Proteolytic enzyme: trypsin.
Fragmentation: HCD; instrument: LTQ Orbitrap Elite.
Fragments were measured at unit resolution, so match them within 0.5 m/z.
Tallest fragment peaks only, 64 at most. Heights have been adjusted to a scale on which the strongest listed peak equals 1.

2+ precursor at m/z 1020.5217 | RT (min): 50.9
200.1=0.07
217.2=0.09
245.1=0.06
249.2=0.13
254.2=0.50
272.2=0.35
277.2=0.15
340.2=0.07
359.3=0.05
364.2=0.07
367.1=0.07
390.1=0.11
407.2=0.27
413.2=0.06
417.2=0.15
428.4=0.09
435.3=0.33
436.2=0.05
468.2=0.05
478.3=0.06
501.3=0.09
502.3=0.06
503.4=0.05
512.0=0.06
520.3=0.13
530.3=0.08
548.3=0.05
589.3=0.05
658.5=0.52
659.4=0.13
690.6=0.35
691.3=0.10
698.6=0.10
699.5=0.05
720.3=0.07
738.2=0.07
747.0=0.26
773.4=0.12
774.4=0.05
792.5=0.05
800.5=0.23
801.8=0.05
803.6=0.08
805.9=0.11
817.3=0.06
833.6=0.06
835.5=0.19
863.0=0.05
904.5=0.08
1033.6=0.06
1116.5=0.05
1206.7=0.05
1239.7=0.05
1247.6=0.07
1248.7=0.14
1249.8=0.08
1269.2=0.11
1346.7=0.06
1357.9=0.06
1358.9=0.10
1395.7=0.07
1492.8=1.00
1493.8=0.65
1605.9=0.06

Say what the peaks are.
[(359.3, "y3 +LVK"), (658.5, "y6 +PTT"), (773.4, "y7 +D"), (904.5, "y8 +M"), (1248.7, "y11 +SEQ"), (1395.7, "y12 +F"), (698.6, "y12²⁺"), (1492.8, "y13 +P"), (747.0, "y13²⁺"), (1605.9, "y14 +I"), (803.6, "y14²⁺"), (272.2, "b3 +ASI"), (435.3, "b4 +Y"), (548.3, "b5 +I"), (792.5, "b7 +PF"), (254.2, "b3-H2O"), (417.2, "b4-H2O"), (530.3, "b5-H2O"), (407.2, "a4"), (520.3, "a5"), (1239.7, "a11"), (436.2, "b4 isotope"), (659.4, "y6 isotope"), (774.4, "y7 isotope"), (1493.8, "y13 isotope")]

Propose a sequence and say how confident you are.
ASIYIPFSEQMDPTTLVK [99%]

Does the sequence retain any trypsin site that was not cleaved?
Missed sites: 0.

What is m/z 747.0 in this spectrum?
m/z 747.0, ion y13²⁺, the last 13 residues (PFSEQMDPTTLVK), charge 2+.

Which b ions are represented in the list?
b3, b4, b5 and b7.